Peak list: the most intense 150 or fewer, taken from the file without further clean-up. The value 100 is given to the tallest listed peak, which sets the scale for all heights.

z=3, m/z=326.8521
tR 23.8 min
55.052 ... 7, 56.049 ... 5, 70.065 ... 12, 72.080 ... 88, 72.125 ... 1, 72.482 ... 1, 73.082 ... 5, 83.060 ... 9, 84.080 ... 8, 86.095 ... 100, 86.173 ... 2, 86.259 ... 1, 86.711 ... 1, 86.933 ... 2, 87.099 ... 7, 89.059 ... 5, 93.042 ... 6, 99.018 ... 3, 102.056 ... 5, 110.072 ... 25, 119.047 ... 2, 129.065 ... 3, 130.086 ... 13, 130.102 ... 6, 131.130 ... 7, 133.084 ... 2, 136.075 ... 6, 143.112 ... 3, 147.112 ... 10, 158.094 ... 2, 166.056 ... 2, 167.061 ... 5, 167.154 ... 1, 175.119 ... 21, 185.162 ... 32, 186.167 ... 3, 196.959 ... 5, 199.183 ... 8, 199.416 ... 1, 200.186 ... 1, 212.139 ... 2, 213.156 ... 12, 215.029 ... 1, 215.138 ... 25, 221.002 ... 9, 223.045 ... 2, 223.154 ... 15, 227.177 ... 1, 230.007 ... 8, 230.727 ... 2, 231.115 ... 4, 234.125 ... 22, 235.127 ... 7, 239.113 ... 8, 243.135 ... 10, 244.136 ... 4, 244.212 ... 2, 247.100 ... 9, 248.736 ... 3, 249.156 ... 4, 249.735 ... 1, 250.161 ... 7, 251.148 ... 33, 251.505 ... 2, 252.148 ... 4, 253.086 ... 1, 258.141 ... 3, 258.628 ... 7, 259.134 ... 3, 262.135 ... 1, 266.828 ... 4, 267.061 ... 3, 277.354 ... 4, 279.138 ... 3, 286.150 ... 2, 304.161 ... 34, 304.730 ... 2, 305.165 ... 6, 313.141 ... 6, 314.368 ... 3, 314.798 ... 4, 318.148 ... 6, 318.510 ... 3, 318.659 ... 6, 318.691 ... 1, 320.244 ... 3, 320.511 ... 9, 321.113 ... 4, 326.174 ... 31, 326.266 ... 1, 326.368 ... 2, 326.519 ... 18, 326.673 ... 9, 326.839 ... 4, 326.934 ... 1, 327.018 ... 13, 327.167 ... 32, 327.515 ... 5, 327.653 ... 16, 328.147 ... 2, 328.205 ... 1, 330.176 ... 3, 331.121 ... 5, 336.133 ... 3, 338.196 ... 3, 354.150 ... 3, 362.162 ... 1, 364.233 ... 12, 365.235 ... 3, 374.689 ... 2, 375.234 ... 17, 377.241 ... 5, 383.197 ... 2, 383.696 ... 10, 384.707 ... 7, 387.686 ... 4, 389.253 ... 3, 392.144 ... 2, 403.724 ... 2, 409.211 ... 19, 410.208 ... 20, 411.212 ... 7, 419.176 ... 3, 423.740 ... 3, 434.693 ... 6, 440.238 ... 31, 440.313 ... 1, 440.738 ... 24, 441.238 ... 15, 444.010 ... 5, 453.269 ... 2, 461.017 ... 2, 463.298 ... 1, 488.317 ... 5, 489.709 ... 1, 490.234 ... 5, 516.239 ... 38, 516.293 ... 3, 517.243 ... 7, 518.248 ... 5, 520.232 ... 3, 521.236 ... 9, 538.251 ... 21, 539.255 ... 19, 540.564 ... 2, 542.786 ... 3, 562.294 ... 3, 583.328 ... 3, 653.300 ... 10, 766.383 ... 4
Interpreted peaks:
* 70.065 = immonium P
* 72.080 = immonium V
* 73.082 = immonium V iso1
* 86.095 = immonium L/I
* 102.056 = immonium E
* 110.072 = immonium H
* 158.094 = y1-17
* 175.119 = y1
* 185.162 = a2
* 186.167 = a2 iso1
* 199.183 = internal LI-28
* 200.186 = internal LI-28 iso1
* 213.156 = b2
* 223.154 = b4-18(2+)
* 227.177 = internal LI
* 251.148 = internal IH
* 258.628 = y4(2+)
* 286.150 = y2-18
* 304.161 = y2
* 305.165 = y2 iso1
* 318.148 = y5-18(2+)
* 338.196 = b6(2+)
* 364.233 = internal LIH
* 365.235 = internal LIH iso1
* 374.689 = y6-18(2+)
* 383.696 = y6(2+)
* 440.238 = y7(2+)
* 440.738 = y7(2+) iso1
* 441.238 = y7(2+) iso2
* 463.298 = b4
* 516.239 = y4
* 517.243 = y4 iso1
* 653.300 = y5
* 766.383 = y6
Plausible peptides:
* VLIHPDER (99%)
Modified residues: none | Formula: C43H71N13O13 | Precursor error: +5.1 ppm | Intensity explained: 46% | Precursor neutral mass: 977.534 Da | Residues the ladder does not order: P5-D6

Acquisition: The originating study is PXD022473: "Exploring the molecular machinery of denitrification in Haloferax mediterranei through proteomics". The biological material was derived from Haloferax mediterranei ATCC 33500. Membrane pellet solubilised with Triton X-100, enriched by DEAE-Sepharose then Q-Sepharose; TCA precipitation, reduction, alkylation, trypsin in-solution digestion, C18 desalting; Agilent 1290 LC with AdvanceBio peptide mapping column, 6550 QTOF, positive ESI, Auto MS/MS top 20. Proteins were subjected to digestion with trypsin. Precursors were fragmented using CID.